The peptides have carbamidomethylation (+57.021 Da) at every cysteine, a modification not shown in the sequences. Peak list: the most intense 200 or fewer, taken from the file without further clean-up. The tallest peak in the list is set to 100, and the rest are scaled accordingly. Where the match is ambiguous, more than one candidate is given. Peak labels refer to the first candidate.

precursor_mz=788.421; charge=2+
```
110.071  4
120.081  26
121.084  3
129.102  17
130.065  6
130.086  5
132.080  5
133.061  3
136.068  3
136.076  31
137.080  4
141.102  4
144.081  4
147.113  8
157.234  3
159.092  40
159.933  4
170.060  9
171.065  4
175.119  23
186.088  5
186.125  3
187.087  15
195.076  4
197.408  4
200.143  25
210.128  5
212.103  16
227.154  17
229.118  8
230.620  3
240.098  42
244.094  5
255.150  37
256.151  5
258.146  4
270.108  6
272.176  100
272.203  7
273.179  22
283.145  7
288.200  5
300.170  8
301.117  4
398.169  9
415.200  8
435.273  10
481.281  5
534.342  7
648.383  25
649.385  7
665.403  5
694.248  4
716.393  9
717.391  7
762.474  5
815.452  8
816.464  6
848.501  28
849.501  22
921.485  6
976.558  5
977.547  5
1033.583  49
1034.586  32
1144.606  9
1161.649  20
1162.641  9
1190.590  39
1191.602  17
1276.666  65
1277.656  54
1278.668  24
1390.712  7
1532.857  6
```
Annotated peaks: F immonium at 120.081, F immonium 13C at 121.084, W immonium at 159.092, y1+ at 175.119, QG internal at 186.088, ID internal at 229.118, DQ internal at 244.094, a2+ at 272.176, a2+ 13C at 273.179, y2+ at 288.200, b2+ at 300.170, DQG internal at 301.117, b3+ at 415.200, y3+ at 435.273, y4+ at 534.342, y5+ at 648.383, y5+ 13C at 649.385, y7+ at 848.501, y7+ 13C at 849.501, y8+ at 976.558, y9+ at 1033.583, y9+ 13C at 1034.586, y10-NH3+ at 1144.606, y10+ at 1161.649, y11+ at 1276.666
Best hit: WIDQGQSLNVFLR, 0.50; WIDQGQSINVFLR, 0.50
The sequence fits with Ile and with Leu.

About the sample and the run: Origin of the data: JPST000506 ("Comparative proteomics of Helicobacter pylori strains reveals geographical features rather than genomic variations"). Digestion enzyme: trypsin.